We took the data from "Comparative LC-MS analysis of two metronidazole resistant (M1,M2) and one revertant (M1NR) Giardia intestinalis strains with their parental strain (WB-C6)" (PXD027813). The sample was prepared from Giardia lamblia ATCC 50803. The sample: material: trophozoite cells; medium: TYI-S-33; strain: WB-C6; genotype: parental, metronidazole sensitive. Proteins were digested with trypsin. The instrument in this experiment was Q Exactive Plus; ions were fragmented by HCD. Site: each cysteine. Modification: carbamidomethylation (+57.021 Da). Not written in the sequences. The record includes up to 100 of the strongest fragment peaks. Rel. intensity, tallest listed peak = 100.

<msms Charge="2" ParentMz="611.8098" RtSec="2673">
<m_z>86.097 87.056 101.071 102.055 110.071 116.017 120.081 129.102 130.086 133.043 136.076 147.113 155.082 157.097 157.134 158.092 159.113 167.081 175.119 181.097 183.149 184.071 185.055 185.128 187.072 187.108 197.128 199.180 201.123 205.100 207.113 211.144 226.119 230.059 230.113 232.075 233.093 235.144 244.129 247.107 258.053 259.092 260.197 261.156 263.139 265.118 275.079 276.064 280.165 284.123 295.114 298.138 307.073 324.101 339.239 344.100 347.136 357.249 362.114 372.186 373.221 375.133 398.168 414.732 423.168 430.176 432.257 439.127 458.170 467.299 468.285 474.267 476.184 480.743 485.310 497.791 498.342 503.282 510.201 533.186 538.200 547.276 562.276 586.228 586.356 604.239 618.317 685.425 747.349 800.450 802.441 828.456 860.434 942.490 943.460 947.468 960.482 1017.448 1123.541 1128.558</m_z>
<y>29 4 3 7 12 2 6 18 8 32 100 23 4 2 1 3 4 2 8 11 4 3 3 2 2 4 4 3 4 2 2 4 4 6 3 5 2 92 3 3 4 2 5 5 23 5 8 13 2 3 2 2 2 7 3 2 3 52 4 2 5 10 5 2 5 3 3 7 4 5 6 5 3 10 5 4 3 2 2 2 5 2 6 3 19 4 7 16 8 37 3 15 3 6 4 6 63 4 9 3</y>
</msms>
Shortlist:
1. VYCDVTQPLK | 0.99
Calculated mass: 1221.6064 Da | Share of listed intensity explained: 71% | Bonds covered: 9 of 9 | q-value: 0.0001 | Protein's organism: Giardia intestinalis | Measured neutral mass: 1221.605 Da
Identified fragments: 147.113: y1; 260.197: y2; 357.249: y3; 485.310: y4; 586.356: y5; 685.425: y6; 800.450: y7; 960.482: y8; 480.743: y8++; 1123.541: y9; 562.276: y9++; 263.139: b2; 423.168: b3; 538.200: b4; 129.102: y1-H2O; 130.086: y1-NH3; 339.239: y3-H2O; 467.299: y4-H2O; 468.285: y4-NH3; 943.460: y8-NH3; 235.144: a2; 510.201: a4; 183.149: PL-CO internal; 201.123: VT internal; 211.144: PL internal; 226.119: QP internal; 230.113: TQ internal; 276.064: CD internal; 324.101: YC internal; 375.133: CDV internal; 439.127: YCD internal; 476.184: CDVT internal; 86.097: imm. L/I; 101.071: imm. Q; 133.043: imm. C(cam); 136.076: imm. Y